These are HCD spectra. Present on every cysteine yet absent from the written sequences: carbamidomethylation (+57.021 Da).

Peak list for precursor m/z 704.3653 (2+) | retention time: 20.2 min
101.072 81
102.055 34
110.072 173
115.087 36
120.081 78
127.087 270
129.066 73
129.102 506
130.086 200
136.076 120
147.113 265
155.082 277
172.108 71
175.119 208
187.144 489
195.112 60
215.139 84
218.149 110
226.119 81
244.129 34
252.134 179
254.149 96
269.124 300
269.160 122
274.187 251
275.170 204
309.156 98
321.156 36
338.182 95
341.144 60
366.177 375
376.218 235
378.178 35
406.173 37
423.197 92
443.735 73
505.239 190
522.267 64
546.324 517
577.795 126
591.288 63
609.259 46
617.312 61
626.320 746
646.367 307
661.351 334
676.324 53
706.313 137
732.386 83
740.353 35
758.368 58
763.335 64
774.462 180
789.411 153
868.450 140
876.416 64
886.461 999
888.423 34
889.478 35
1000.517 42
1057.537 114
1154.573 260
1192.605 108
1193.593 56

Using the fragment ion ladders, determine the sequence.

The precursor at m/z 704.3653 with charge 2+ has a neutral mass of 1406.716 Da.

y ladder, starting at 19.018 for water plus a proton, read from the C-terminus:
y1 147.113: +128.095 = K
y2 218.149: +71.036 = A
y3 275.170: +57.021 = G
y4 376.218: +101.048 = T
y6 546.324: +170.106 = a gap that could be A + V, or G + L/I
y7 661.351: +115.027 = tentatively D
y8 732.386: +71.035 = A
y9 789.411: +57.025 = G
y10 886.461: +97.050 = P
y11 1000.517: +114.056 = N
y12 1057.537: +57.020 = G
y13 1154.573: +97.036 = P
The whole peptide (MH+) lies 253.15 above the last y ion, matching a gap that could be P + R

b series, N-terminal end first, starting from the mass of a proton (1.007):
b(n) 254.149: +253.142 = a gap that could be P + R
b(n) 522.267: +268.118 = a gap that could be H + M

From these steps alone: [253.142 Da]PGNPGA[115.027 Da][170.106 Da]TGAK.

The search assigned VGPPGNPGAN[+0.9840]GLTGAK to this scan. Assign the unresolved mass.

- VGP: calculated 253.143, observed 253.142
- N[+0.9840]: calculated 115.027, observed 115.027
- GL: calculated 170.106, observed 170.106
The whole peptide comes to 1406.715 Da, against 1406.716 measured.

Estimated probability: 0.99
Fragment annotation: 101.07 = internal GA-CO; 127.09 = internal GP-CO; 129.07 = internal GA; 129.10 = a2; 130.09 = y1-NH3; 147.11 = y1; 155.08 = internal GP; 187.14 = internal LT-CO; 195.11 = internal PP; 215.14 = internal LT; 218.15 = y2; 226.12 = internal PGA; 252.13 = internal GPP; 254.15 = b3; 269.12 = internal PGN; 275.17 = y3; 309.16 = internal GPPG; 341.14 = internal PGAN[+0.9840]; 366.18 = internal PPGN; 376.22 = y4; 423.20 = internal PGNPG; 443.74 = y10²⁺; 505.24 = b6-NH3; 522.27 = b6; 546.32 = y6; 577.80 = y13²⁺; 617.31 = y14-H2O²⁺; 626.32 = y14²⁺; 661.35 = y7; 732.39 = y8; 789.41 = y9; 868.45 = y10-H2O; 886.46 = y10; 1000.52 = y11; 1057.54 = y12; 1154.57 = y13